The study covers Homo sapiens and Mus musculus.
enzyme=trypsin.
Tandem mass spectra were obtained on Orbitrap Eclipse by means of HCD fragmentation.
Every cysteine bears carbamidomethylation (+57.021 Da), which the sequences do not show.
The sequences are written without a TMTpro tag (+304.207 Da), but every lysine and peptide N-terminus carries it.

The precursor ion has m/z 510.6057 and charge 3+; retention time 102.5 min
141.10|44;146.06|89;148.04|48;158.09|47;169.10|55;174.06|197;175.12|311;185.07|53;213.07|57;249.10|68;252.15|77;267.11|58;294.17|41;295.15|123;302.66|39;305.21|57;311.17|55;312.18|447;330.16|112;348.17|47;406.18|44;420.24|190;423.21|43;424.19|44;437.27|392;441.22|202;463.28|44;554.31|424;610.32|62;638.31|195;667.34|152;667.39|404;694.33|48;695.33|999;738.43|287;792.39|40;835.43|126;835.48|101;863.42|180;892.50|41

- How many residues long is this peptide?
  10 residues in total.

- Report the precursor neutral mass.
  The value is 1528.795 Da, the product of (m/z − 1.00728) and 3.

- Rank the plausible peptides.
  DW[Dioxidation]GPALLEHR
Probability: 0.90
Alternatives: none

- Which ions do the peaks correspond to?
  PA-CO internal (141.10); y1-NH3 (158.09); PA internal (169.10); y1 (175.12); EH-H2O internal (249.10); EH internal (267.11); y2-H2O (294.17); y2-NH3 (295.15); tag ion (305.21); y2 (312.18); b1 (420.24); y3-H2O (423.21); y3-NH3 (424.19); y3 (441.22); y4 (554.31); a2 (610.32); b2 (638.31); a3 (667.34); y5 (667.39); b3 (695.33); y6 (738.43); b4 (792.39); a5 (835.43); y7 (835.48); b5 (863.42); y8 (892.50)

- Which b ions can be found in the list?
  b1, b2, b3, b4 and b5.